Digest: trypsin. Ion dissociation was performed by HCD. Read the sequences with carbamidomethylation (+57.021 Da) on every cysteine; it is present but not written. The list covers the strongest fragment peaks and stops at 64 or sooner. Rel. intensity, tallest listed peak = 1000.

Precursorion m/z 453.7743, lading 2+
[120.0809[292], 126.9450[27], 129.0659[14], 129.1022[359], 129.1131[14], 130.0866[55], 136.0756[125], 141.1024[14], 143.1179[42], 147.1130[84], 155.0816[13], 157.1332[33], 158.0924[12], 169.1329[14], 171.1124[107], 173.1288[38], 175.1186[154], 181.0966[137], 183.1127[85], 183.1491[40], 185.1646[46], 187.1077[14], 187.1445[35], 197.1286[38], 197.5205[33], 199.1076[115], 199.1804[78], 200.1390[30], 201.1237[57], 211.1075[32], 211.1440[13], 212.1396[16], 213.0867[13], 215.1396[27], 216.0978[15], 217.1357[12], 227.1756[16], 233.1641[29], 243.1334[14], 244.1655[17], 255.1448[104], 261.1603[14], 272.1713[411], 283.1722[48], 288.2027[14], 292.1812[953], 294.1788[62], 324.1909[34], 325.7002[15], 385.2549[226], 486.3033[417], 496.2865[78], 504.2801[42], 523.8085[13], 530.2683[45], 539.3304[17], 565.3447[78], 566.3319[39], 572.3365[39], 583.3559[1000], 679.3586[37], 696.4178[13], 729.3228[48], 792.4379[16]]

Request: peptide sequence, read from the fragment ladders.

Precursor: m/z 453.7743; charge: 2+; neutral mass: 905.534 Da.

The y ladder begins at 19.018 (water plus a proton) and is read from the C-terminus:
y1 175.1186: +156.1008 = R
y2 272.1713: +97.0527 = P
y3 385.2549: +113.0836 = L/I
y4 486.3033: +101.0484 = T
y5 583.3559: +97.0526 = P
Final y -> MH+: 323.19 = a gap (residues unknown)

b ions: N-terminus first, starting mass one proton (1.007):
b(n) 211.1075: +210.1002 = a gap (residues unknown)
b(n) 324.1909: +113.0834 = L/I

The steps fix [210.1002]LPTLPR, where a mass stands for residues that they leave open. Mass does not tell L from I, so L stands for either.

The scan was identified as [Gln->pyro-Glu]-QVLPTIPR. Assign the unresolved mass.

210.1002 Da is [Gln->pyro-Glu]-QV, whose residues add up to 210.100.
Total: 905.533 Da calculated, 905.534 Da from the precursor.

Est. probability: 0.99
Fragment annotation: Imm-R (129.1131), y1-NH3 (158.0924), PT-CO internal (171.1124), y1 (175.1186), PT-H2O internal (181.0966), a2 (183.1127), LP-CO internal (183.1491), TI-CO internal (187.1445), TI-H2O internal (197.1286), PT internal (199.1076), b2 (211.1075), LP internal (211.1440), TI internal (215.1396), y2-NH3 (255.1448), y2 (272.1713), y5^2+ (292.1812), b3 (324.1909), y3 (385.2549), y4 (486.3033), b5-H2O (504.2801), y5-H2O (565.3447), y5-NH3 (566.3319), y5 (583.3559)